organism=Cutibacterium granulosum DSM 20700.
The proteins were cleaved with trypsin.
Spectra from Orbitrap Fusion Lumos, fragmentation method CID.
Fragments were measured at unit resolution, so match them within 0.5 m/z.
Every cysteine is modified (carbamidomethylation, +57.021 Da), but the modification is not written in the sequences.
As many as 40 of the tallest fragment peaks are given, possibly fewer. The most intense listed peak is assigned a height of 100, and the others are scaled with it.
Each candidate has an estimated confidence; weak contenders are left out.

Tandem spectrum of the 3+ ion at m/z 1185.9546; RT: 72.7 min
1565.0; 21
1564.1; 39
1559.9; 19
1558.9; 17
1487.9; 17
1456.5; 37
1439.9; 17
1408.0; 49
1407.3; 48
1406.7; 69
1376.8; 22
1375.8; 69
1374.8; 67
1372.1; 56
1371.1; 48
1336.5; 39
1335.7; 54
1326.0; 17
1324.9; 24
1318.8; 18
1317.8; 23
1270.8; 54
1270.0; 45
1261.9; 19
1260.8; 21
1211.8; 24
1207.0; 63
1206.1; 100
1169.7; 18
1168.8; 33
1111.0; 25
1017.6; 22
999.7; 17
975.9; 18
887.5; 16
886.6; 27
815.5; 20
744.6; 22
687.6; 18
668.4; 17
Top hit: LITADMVAAMKPGSVIVDLAALGGGN[+0.9840]CELTRPGEK
Conf.: 0.30
Other candidates: another sequence or form (confidence 0.70)
Observed mass: 3554.842 Da
What each peak is: y(6) 687.6; b(7) 744.6; b(8) 815.5; b(9) 886.6; b(9) isotope 887.5; b(10) 1017.6; y(33)+++ or b(23)-H2O++ 1111.0; y(24)++ 1206.1; y(25)++ 1270.0; y(26)++ 1335.7; y(27)++ 1371.1; y(13) 1375.8; y(13) isotope 1376.8; y(28)++ 1406.7; y(29)++ 1456.5; y(15) 1559.9; b(31)++ 1564.1